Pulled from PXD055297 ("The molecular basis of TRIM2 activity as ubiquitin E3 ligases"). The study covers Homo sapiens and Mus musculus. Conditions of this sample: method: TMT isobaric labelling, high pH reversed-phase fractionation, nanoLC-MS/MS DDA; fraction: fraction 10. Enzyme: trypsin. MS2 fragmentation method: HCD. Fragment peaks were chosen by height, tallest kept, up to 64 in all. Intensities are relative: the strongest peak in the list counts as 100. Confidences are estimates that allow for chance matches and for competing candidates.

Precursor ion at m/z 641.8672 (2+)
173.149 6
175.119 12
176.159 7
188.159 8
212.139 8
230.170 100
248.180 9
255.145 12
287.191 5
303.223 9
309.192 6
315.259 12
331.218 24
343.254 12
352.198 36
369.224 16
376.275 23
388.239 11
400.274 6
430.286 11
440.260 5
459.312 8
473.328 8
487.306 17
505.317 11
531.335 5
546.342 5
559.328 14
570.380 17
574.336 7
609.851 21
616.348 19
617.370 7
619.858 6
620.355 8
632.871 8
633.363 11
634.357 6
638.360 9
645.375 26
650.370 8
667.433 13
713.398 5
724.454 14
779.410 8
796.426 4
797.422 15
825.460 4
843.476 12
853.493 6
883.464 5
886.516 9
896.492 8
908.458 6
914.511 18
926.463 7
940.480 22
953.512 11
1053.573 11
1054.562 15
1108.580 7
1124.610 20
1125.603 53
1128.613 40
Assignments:
175.119 → y_1 +R
369.224 → y_3 +PP
440.260 → y_4 +A
638.360 → y_6 +PT
796.426 → y_8 +SA
883.464 → y_9 +S
940.480 → y_10 +G
343.254 → b_1 +[TMT6plex]-L
400.274 → b_2 +G
487.306 → b_3 +S
574.336 → b_4 +S
645.375 → b_5 +A
843.476 → b_7 +PT
914.511 → b_8 +A
255.145 → y_2-NH3
352.198 → y_3-NH3
620.355 → y_6-H2O
779.410 → y_8-NH3
825.460 → b_7-H2O
315.259 → a_1
459.312 → a_3
546.342 → a_4
886.516 → a_8
230.170 → whole tag
Peptide: [TMT6plex]-LGSSAPTAPPR
Confidence: 99%
Mods: a TMT 6/10/11-plex tag on the N-terminus
Molecular formula: C53[13C]4H96N15[15N]O17
Bond coverage: 8 of 10
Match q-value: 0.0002
Taxon: Mus musculus
Measured neutral mass: 1281.720 Da
Residues the ladder does not order: P6-T7
Likely interfering peptide: [TMT6plex]-TGVYEEK[TMT6plex]/2 at m/z 642.37, with y_1 376.275, b_2 388.239, y_2 505.317, y_3 634.357, b_4 650.370, y_4 797.422, y_5 896.492, b_6 908.458, y_6 953.512